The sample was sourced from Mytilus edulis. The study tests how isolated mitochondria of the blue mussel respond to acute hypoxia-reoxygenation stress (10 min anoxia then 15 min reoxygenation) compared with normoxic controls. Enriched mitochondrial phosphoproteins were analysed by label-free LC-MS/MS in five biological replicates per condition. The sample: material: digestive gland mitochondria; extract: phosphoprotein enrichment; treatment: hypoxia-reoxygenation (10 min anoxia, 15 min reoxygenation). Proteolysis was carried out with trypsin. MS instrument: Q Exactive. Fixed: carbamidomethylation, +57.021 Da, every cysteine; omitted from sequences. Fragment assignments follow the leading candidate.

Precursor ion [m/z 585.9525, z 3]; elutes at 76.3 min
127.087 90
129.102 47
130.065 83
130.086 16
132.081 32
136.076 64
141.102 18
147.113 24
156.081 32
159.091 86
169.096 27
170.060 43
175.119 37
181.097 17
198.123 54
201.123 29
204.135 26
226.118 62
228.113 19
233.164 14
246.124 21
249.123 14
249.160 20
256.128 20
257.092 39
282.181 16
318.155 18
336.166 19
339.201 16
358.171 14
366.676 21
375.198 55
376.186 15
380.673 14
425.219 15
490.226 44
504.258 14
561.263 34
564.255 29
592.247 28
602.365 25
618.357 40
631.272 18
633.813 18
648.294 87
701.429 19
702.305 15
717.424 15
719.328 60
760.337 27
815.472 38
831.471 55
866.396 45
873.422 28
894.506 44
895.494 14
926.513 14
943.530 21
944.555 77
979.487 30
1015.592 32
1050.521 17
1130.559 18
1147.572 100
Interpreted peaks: 147.113 -> y1, 204.135 -> y2, 375.198 -> y4, 490.226 -> y5, 561.263 -> y6, 648.294 -> y7, 719.328 -> y8, 866.396 -> y9, 979.487 -> y10, 1050.521 -> y11, 1147.572 -> y12, 633.813 -> b12²⁺, 129.102 -> y1-H2O, 130.086 -> y1-NH3, 358.171 -> y4-NH3, 631.272 -> y7-NH3, 702.305 -> y8-NH3, 246.124 -> a2, 282.181 -> int PAL, 318.155 -> int PTH-H2O, 336.166 -> int PTH, 504.258 -> int PTHPA, 159.091 -> imm. W
Matches:
1) WSPTHPALFASADGNGK | near certain, 99%
Modifications: none | Formula: C79H114N22O24 | Calculated mass: 1754.8376 Da | Mass error: -1.1 ppm | Backbone bonds with an ion: 11 of 16 | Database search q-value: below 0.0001 | Precursor neutral mass: 1754.836 Da